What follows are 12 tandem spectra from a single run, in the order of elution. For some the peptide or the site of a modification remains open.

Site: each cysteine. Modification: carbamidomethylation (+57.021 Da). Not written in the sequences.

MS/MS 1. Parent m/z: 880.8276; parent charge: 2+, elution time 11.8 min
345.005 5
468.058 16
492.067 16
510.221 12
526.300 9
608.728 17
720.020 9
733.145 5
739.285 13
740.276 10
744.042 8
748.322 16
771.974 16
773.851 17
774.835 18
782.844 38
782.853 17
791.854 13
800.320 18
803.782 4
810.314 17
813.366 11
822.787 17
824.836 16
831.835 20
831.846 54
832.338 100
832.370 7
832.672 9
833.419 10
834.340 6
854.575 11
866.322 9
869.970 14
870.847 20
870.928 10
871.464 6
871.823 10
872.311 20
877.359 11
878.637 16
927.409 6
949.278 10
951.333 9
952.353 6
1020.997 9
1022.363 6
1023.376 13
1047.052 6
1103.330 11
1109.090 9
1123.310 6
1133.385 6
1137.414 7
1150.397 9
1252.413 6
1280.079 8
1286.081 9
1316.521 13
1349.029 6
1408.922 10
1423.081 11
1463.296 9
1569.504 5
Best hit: RKGS[Phospho]DDAPY[Phospho]S[Phospho]PTAR (0.40); RKGS[Phospho]DDAPY[Phospho]SPT[Phospho]AR (0.15)
Fragment ions under the best match: [(739.29, "b6"), (810.31, "b7"), (831.84, "prec-98^2+"), (871.82, "prec-18^2+"), (872.31, "prec-17^2+"), (951.33, "y7"), (1022.36, "y8"), (1133.39, "b9-17"), (1137.41, "y9"), (1150.40, "b9"), (1252.41, "y10"), (1569.50, "b13-17")]

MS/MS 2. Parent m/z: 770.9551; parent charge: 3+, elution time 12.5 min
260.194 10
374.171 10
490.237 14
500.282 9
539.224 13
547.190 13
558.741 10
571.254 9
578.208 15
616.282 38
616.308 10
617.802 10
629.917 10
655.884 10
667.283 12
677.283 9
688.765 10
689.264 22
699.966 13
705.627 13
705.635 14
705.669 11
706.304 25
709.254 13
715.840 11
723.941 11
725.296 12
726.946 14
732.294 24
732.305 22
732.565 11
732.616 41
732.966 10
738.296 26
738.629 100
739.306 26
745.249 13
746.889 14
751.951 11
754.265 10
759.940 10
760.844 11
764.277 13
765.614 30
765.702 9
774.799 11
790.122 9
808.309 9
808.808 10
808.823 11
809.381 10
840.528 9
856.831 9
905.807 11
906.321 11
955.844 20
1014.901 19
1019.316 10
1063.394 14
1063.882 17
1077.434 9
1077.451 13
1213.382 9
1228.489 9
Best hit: GQSQTS[Phospho]PDHRSDTS[Phospho]S[Phospho]PEVR (0.30); GQSQTSPDHRS[Phospho]DTS[Phospho]S[Phospho]PEVR (0.25); GQSQTS[Phospho]PDHRSDT[Phospho]SS[Phospho]PEVR (0.10); GQSQTSPDHRS[Phospho]DT[Phospho]SS[Phospho]PEVR (0.05)
Fragment ions under the best match: [(500.28, "y4"), (571.25, "b6-98"), (667.28, "y5"), (688.77, "b12^2+"), (738.30, "prec-98^3+"), (751.95, "y18^3+"), (764.28, "y12-18^2+"), (955.84, "y15^2+"), (1063.39, "y17^2+")]

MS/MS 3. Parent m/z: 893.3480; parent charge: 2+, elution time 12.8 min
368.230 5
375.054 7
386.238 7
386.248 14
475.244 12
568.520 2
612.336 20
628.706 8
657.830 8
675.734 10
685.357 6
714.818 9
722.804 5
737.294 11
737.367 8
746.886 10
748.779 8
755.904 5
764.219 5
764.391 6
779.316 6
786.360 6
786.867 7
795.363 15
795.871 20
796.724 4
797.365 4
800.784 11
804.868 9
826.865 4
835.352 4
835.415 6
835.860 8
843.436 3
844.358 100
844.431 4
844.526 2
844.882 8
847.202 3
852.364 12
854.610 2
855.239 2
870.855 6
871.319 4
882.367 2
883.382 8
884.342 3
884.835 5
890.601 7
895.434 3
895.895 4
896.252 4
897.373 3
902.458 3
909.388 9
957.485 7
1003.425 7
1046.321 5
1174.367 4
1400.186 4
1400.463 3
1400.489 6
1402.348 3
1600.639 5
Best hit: VS[Phospho]SSRSVS[Phospho]GS[Phospho]PEPAAK (0.10); VSS[Phospho]SRSVS[Phospho]GS[Phospho]PEPAAK (0.10); VSSSRS[Phospho]VS[Phospho]GS[Phospho]PEPAAK (0.05); VSSS[Phospho]RSVS[Phospho]GS[Phospho]PEPAAK (0.05)
Fragment ions under the best match: [(368.23, "y4-18"), (386.24, "y4"), (612.34, "y6"), (685.36, "b7-98"), (844.36, "prec-98^2+"), (852.36, "b8-98"), (884.34, "prec-18^2+"), (884.84, "prec-17^2+"), (909.39, "b9-98"), (1174.37, "b10"), (1400.46, "b12")]

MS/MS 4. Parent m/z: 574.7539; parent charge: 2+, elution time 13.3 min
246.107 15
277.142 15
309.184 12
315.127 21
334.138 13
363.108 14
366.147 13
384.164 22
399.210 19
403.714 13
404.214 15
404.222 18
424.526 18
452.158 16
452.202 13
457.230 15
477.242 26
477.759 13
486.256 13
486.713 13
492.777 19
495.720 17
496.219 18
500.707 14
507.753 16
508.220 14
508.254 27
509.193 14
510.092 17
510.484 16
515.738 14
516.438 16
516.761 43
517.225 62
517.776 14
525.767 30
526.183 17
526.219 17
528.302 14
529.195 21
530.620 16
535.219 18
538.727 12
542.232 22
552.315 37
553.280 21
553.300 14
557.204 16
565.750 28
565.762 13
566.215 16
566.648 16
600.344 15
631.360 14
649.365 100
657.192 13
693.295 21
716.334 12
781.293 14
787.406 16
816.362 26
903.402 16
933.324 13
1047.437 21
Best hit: TGSSS[Phospho]PPGGPPK (0.95); TGSS[Phospho]SPPGGPPK (0.05)
Residues whose order the peaks leave open: P7-K12
Fragment ions under the best match: [(246.11, "b3"), (315.13, "b4-18"), (452.20, "y9^2+"), (486.71, "y10-18^2+"), (495.72, "y10^2+"), (496.22, "y10^2+ isotope"), (525.77, "prec-98^2+"), (552.32, "y6"), (565.75, "prec-18^2+"), (649.37, "y7"), (816.36, "y8"), (903.40, "y9"), (1047.44, "y11")]

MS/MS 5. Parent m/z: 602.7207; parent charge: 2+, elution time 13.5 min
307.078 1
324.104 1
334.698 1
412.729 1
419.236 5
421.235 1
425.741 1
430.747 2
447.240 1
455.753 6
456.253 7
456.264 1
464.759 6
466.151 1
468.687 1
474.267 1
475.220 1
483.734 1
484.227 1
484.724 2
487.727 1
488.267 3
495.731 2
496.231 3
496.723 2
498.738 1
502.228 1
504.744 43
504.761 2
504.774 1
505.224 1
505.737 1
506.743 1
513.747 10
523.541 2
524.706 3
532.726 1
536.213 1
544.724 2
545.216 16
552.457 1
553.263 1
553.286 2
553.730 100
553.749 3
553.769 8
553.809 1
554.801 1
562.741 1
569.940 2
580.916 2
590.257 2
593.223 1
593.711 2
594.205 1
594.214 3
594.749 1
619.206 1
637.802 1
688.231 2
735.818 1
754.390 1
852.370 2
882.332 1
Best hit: no confident match

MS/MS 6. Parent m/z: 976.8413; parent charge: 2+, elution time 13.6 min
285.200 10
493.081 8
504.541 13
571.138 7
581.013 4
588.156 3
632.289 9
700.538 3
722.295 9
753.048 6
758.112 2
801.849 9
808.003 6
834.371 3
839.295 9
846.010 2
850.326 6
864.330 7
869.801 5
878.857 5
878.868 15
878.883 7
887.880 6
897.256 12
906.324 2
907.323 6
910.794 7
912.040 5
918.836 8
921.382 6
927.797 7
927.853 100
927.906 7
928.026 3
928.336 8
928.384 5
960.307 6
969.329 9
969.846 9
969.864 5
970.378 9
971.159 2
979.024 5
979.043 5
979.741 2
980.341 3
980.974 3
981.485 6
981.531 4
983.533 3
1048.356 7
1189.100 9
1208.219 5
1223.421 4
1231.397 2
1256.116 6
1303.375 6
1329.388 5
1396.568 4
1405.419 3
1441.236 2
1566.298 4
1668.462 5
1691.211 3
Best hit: none found

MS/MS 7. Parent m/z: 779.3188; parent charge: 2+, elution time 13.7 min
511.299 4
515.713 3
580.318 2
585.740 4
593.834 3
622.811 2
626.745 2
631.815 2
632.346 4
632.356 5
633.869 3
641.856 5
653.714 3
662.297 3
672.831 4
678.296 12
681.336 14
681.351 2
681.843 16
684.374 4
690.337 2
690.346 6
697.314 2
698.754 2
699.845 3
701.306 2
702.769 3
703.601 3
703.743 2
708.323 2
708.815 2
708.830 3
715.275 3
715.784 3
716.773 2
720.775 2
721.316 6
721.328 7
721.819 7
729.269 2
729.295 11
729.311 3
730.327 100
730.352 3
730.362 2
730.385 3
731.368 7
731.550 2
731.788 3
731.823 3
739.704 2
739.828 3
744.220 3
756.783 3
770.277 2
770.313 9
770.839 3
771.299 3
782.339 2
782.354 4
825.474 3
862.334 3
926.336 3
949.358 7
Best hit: S[Phospho]RVSVS[Phospho]PGRTS[Phospho]GK (0.35); S[Phospho]RVSVS[Phospho]PGRT[Phospho]SGK (0.15); SRVS[Phospho]VS[Phospho]PGRTS[Phospho]GK (0.05)
Fragment ions under the best match: [(511.30, "b5-98"), (515.71, "y9-18^2+"), (585.74, "b10-17^2+"), (678.30, "b6-98"), (684.37, "y7-98"), (730.33, "prec-98^2+"), (770.31, "prec-18^2+"), (782.35, "y7"), (949.36, "y8")]

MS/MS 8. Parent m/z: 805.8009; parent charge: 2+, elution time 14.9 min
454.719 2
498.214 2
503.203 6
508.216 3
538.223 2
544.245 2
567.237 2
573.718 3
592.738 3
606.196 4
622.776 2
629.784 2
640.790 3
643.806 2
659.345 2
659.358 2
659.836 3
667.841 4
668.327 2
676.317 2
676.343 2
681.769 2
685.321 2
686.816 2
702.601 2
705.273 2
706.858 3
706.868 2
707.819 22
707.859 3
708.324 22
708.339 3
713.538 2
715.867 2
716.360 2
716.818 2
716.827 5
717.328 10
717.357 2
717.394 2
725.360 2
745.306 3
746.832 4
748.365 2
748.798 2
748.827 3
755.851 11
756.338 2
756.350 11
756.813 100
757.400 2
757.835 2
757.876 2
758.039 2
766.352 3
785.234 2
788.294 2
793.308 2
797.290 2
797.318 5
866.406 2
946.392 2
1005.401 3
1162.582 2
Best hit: no reliable match

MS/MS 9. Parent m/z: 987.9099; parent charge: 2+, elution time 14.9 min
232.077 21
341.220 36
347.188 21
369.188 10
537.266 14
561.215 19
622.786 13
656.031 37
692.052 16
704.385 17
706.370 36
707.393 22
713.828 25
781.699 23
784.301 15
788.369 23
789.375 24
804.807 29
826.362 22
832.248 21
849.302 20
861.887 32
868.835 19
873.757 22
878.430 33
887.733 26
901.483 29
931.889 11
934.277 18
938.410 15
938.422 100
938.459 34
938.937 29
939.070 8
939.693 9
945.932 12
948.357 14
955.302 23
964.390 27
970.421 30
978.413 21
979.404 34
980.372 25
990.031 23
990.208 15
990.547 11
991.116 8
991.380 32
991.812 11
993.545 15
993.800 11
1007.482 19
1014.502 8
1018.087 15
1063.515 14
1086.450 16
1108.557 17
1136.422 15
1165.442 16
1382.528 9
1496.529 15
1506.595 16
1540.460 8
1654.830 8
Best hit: GPSPEGSS[Phospho]STESSPEHPPK as its M+1 isotope (0.10); GPS[Phospho]PEGSSSTESSPEHPPK as its M+1 isotope (0.10); GPSPEGSSS[Phospho]TESSPEHPPK as its M+1 isotope (0.10); GPSPEGS[Phospho]SSTESSPEHPPK as its M+1 isotope (0.10)
Fragment ions under the best match: [(341.22, "y3"), (704.39, "y6"), (878.43, "y8"), (938.42, "prec-98^2+"), (978.41, "prec-18^2+"), (1007.48, "y9"), (1496.53, "b15"), (1506.60, "y14")]

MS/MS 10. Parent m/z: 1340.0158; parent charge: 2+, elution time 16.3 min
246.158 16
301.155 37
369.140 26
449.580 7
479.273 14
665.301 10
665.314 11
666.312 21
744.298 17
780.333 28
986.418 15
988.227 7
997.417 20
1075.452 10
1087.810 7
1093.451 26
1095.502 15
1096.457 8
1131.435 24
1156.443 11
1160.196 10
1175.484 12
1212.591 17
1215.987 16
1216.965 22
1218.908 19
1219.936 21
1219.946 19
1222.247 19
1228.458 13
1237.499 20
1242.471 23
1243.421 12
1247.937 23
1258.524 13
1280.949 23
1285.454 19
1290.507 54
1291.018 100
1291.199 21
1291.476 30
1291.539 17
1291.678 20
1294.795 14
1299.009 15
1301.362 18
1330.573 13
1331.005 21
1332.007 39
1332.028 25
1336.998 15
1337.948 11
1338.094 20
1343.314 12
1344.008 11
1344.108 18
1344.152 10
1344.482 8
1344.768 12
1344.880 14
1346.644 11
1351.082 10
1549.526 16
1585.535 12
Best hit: LQEEGGGSDEEETGS[Phospho]PSEDGM[Oxidation]QSAR as its M+1 isotope (0.25); LQEEGGGSDEEET[Phospho]GSPSEDGM[Oxidation]QSAR as its M+1 isotope (0.25); LQEEGGGS[Phospho]DEEETGSPSEDGM[Oxidation]QSAR as its M+1 isotope (0.05)
Fragment ions under the best match: [(246.16, "y2"), (665.30, "y6"), (780.33, "y7"), (1075.45, "y10-18"), (1093.45, "y10"), (1131.44, "b11"), (1242.47, "b12-18"), (1243.42, "y11-17"), (1290.51, "prec-98^2+"), (1291.02, "prec-98^2+ isotope"), (1331.01, "prec-17^2+"), (1344.48, "b13-17"), (1585.54, "b15")]

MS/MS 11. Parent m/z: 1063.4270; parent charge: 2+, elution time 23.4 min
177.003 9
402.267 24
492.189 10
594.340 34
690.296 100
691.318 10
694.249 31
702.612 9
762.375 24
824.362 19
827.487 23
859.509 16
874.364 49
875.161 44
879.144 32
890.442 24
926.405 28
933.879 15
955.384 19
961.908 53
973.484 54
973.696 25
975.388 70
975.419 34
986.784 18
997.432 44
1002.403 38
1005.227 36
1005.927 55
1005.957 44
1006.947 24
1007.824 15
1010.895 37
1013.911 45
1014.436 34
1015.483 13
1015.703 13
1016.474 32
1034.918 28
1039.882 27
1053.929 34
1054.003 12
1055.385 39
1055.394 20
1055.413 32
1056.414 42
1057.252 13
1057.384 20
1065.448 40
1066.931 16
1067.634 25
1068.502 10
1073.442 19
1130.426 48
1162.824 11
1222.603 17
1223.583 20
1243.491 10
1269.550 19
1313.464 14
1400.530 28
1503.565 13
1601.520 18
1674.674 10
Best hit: KPVTVS[Phospho]PTT[Phospho]PTS[Phospho]PTEGEAS (0.55)
Fragment ions: [(492.19, "y5"), (690.30, "y7"), (890.44, "b8"), (926.41, "b17-98^2+"), (961.91, "b18-98^2+"), (973.48, "b9-98"), (975.39, "b17^2+"), (1002.40, "b18-17^2+"), (1010.90, "b18^2+"), (1014.44, "prec-98^2+"), (1055.39, "y10"), (1269.55, "b11"), (1601.52, "y14")]

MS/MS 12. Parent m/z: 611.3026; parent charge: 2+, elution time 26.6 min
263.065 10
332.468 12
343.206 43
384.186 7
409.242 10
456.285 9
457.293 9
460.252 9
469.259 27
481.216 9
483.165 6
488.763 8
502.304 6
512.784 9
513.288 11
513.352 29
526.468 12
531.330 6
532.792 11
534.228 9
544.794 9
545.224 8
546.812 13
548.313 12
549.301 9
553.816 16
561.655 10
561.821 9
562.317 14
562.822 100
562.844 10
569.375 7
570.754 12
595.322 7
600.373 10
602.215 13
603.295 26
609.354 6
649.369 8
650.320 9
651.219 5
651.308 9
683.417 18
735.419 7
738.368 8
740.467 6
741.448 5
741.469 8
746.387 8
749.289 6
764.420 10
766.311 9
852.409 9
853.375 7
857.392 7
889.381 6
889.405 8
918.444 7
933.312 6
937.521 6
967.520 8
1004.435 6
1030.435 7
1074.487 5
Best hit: VSS[Phospho]QGNLIPAR (0.90); VS[Phospho]SQGNLIPAR (0.05)
Residues whose order the peaks leave open: V1-G5, P9-R11
Fragment ions under the best match: [(343.21, "y3"), (384.19, "b4-98"), (469.26, "y9-98^2+"), (512.78, "y10-98^2+"), (513.29, "y10-98^2+ isotope"), (562.32, "prec-98^2+"), (569.38, "y5"), (683.42, "y6"), (749.29, "b7-17"), (766.31, "b7"), (937.52, "y9-98")]

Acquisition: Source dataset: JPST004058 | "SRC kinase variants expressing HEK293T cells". Material from Homo sapiens was analysed. Proteolysis was carried out with trypsin.